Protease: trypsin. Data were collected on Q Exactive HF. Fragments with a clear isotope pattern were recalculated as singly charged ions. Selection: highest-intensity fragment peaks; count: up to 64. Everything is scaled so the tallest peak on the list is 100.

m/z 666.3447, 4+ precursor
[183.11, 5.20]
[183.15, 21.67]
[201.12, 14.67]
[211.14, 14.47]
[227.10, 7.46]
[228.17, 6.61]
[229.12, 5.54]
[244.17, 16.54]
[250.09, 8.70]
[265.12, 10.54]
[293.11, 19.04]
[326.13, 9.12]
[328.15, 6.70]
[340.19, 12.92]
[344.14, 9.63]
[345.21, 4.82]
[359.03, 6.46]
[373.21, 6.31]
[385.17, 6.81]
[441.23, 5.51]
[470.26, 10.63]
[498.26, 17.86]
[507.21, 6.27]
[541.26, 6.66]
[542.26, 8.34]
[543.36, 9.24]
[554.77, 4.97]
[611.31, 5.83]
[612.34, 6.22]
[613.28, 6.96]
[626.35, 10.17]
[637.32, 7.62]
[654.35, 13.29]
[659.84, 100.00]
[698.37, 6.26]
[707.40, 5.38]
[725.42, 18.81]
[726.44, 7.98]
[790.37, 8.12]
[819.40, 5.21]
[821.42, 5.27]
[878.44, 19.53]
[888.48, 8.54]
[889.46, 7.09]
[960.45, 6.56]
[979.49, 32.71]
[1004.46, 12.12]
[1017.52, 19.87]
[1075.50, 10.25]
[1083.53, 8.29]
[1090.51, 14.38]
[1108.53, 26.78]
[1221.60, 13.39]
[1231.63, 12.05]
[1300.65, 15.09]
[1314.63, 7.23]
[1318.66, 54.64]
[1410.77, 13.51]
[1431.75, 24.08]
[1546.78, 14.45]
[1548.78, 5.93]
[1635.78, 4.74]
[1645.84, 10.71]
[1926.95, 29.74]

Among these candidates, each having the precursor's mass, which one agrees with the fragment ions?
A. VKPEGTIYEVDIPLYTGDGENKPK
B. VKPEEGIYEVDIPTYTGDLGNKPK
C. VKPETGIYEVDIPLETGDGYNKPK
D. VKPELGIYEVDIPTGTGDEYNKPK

Which one? C, VKPETGIYEVDIPLETGDGYNKPK.

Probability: 99%
Peak assignments: 201.12 int. EV-CO, 211.14 b(2)-NH3, 227.10 int. PE, 228.17 b(2), 229.12 int. EV, 244.17 y(2), 265.12 int. YE-CO, 293.11 int. YE, 326.13 int. EVD-H2O, 328.15 int. PET, 340.19 int. PLE, 344.14 int. EVD, 385.17 int. PETG, 441.23 int. PLET, 498.26 int. PETGI, 507.21 int. YEVD, 554.77 y(10)++, 611.31 y(11)++, 612.34 b(6), 659.84 y(12)++, 725.42 b(7), 821.42 y(7), 878.44 y(8), 888.48 b(8), 979.49 y(9), 1017.52 b(9), 1090.51 y(10)-H2O, 1108.53 y(10), 1221.60 y(11), 1231.63 b(11), 1300.65 y(12)-H2O, 1318.66 y(12), 1431.75 y(13), 1546.78 y(14), 1645.84 y(15)